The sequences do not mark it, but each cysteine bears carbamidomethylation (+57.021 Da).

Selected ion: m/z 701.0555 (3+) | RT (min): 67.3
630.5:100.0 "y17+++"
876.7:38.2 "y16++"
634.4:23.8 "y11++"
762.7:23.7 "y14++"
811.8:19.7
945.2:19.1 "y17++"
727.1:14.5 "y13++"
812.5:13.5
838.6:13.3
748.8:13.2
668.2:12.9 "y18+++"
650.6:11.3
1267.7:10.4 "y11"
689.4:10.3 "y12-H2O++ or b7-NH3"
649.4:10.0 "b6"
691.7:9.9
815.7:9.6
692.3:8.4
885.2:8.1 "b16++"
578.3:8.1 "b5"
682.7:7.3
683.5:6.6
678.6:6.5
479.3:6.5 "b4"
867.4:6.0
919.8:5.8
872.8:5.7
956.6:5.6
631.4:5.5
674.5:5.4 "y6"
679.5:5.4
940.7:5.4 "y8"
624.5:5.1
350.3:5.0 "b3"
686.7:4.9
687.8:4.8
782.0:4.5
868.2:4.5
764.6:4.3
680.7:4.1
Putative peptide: VLHEVAGKPMVEHVLESVK (secure, 99%)
Mods: none
Calculated mass: 2100.1401 Da
Share of listed intensity explained: 62%
Bond coverage: 10 of 18
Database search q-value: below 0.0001
From protein: Bifunctional protein GlmU (glmU, Q99WA4)
Location: 23-41
Neutral mass: 2100.145 Da

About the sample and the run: The sample analysed here came from Staphylococcus aureus subsp. aureus str. Newman. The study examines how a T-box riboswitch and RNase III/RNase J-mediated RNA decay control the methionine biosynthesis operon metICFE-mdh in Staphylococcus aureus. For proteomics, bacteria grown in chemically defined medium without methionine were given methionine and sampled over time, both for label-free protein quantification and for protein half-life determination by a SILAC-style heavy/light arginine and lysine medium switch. The sample was digested using trypsin. Fragmentation = CID. Fragment masses are of low resolution, good to about 0.5 m/z.